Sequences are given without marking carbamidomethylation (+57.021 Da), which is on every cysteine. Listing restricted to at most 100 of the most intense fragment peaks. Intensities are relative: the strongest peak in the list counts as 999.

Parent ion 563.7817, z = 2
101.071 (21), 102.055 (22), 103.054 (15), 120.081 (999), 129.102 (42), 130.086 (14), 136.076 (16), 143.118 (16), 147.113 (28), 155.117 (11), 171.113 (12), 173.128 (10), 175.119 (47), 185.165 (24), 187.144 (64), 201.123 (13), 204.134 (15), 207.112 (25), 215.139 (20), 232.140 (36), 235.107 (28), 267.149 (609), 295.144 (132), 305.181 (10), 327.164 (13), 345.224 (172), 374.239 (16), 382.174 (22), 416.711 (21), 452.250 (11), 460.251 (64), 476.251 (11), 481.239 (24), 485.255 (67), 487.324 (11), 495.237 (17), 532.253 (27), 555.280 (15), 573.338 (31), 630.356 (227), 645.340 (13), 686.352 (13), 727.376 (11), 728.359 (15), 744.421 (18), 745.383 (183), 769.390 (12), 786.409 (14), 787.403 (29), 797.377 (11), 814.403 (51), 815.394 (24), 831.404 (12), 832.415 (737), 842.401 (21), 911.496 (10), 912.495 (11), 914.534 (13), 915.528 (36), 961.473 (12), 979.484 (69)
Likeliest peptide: FFSN[+0.9840]GLDLGR
Reliability: secure, 99%
Molecular formula: C51H75N13O16 | Theoretical neutral mass: 1125.5455 Da | Backbone bonds with an ion: 9 of 9 | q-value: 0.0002 | Neutral mass: 1125.549 Da | Stretches of unproven order: none
Fragment ions:
y1	175.12
y2	232.14
y3	345.22
y4	460.25
y5	573.34
y6	630.36
y7	745.38
y8	832.42
y8^2	416.71
y9	979.48
b2	295.14
b3	382.17
y7-H2O	727.38
y7-NH3	728.36
y8-H2O	814.40
y8-NH3	815.39
y9-H2O	961.47
y9-H2O^2	481.24
a2	267.15
int(GL-CO)	143.12
int(GL)	171.11
int(FS-CO)	207.11
int(FS)	235.11
imm(F)	120.08

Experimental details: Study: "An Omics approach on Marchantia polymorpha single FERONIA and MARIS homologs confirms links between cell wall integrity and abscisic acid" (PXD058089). The analysed material came from Marchantia polymorpha. Sample details: run type: fraction series; material: thallus with rhizoids; pooled conditions: Tak-1, Tak-2, Mpfer-1, Mpmri-1; extract: strong cation exchange fractionation; fraction: SCX fraction 7. For digestion, trypsin was used. Spectra were recorded on Q Exactive Plus using HCD fragmentation.